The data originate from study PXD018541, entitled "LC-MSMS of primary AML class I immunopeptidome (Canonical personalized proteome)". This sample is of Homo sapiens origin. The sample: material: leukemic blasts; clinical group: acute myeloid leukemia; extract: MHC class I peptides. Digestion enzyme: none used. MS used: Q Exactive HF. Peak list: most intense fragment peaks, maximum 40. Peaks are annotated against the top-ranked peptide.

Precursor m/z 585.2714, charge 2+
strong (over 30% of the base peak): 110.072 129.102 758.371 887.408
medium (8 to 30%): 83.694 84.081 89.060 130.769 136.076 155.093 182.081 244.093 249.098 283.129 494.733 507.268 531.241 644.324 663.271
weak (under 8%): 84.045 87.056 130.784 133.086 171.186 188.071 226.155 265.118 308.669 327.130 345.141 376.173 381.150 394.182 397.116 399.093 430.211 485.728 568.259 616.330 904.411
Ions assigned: 84.045 -> E-H2O immonium, 87.056 -> N immonium, 110.072 -> H immonium, 136.076 -> Y immonium, 182.081 -> y1+, 244.093 -> internal-NE, 249.098 -> b2-NH3+, 265.118 -> y2-H2O+, 283.129 -> y2+, 327.130 -> internal-NET-H2O, 345.141 -> internal-NET, 376.173 -> b3-H2O+, 381.150 -> internal-HNE, 394.182 -> b3+, 485.728 -> b8-H2O++, 494.733 -> b8++, 507.268 -> b4+, 616.330 -> a5+, 644.324 -> b5+, 663.271 -> y5+, 758.371 -> b6+, 887.408 -> b7+, 904.411 -> y7+
Suggested sequence: HQQLHNETY
ID confidence: confident
Modifications: none | Chemical formula: C50H72N16O17 | Theoretical neutral mass: 1168.5261 Da | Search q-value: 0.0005 | Protein: Zinc finger protein 770 (ZNF770, Q6IQ21) | Position in protein: 99-107 | Taxon: Homo sapiens | Stretches of unproven order: H1-Q2